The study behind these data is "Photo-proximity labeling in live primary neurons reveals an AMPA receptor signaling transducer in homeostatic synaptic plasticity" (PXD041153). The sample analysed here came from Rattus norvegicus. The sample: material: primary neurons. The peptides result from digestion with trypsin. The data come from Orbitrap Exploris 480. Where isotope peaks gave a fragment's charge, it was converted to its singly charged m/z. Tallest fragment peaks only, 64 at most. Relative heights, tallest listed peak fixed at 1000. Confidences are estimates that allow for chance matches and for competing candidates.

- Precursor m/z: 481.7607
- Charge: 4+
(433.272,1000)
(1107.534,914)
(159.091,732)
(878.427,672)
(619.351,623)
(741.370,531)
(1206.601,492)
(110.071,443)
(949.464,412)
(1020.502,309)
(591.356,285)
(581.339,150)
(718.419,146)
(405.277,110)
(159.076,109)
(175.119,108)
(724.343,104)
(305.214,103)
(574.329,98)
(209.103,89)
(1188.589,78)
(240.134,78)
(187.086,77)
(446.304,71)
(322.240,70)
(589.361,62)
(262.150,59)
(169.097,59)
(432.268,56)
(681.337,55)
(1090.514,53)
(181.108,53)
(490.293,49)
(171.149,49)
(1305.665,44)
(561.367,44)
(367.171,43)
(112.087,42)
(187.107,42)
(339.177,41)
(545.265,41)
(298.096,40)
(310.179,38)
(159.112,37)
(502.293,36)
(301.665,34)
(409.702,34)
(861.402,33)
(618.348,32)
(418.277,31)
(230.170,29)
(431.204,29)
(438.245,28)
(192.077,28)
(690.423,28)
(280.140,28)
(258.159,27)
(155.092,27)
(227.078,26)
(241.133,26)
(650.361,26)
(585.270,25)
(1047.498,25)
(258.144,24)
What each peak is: 112.087 immonium R-NH3 | 175.119 y1 | 240.134 internal-VAS-H2O | 258.144 internal-VAS | 262.150 y2 | 305.214 whole tag | 405.277 a2 | 433.272 b2 | 545.265 y11-H2O++ | 690.423 a4 | 718.419 b4 | 949.464 y9 | 1090.514 y11-NH3 | 1107.534 y11 | 1188.589 y12-H2O | 1206.601 y12
Assignment: [+304.2071]-GAREVASTPASSFPSR
Assignment confidence: high, 90%
PTMs: a TMTpro tag on the N-terminus | Formula: C76[13C]7H135N23[15N]2O27 | Theoretical neutral mass: 1923.0135 Da | Mass error: +0.1 ppm | Protein: Epithelial sodium channel subunit alpha (Scnn1a, P37089)